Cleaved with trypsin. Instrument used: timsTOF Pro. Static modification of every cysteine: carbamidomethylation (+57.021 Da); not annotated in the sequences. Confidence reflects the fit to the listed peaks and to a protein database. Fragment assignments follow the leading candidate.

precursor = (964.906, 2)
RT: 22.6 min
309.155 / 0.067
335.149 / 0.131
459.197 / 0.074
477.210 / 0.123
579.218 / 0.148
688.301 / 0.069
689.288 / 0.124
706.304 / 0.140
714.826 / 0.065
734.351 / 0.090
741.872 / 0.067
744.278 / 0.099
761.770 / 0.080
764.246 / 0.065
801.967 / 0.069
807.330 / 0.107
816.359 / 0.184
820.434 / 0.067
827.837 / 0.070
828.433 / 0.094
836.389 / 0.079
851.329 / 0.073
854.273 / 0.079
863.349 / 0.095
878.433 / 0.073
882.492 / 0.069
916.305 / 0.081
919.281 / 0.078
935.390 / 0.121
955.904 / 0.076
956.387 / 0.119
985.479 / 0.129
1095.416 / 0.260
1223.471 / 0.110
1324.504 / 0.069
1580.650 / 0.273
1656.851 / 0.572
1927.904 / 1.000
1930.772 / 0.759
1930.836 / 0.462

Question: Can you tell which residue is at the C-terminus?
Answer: Residue: arginine (R).

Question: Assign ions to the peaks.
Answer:
* 335.149 = y_2 +CR
* 579.218 = y_4 +DE
* 807.330 = y_6 +DI
* 935.390 = y_7 +Q
* 1095.416 = y_8 +C
* 1223.471 = y_9 +Q
* 1324.504 = y_10 +T
* 1580.650 = y_12 +QQ
* 477.210 = b_4
* 706.304 = b_6 +QT
* 863.349 = y_13-18^2
* 459.197 = b_4-18
* 688.301 = b_6-18
* 689.288 = b_6-17
* 816.359 = b_7-18
* 955.904 = precursor-18^2
* 956.387 = precursor-17^2

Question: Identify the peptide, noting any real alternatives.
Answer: ANYQQTQCQDIDECR - fairly high, 90%

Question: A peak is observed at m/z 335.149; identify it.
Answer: m/z 335.149 is identified as y_2, representing the last 2 residues (CR), charge 1+.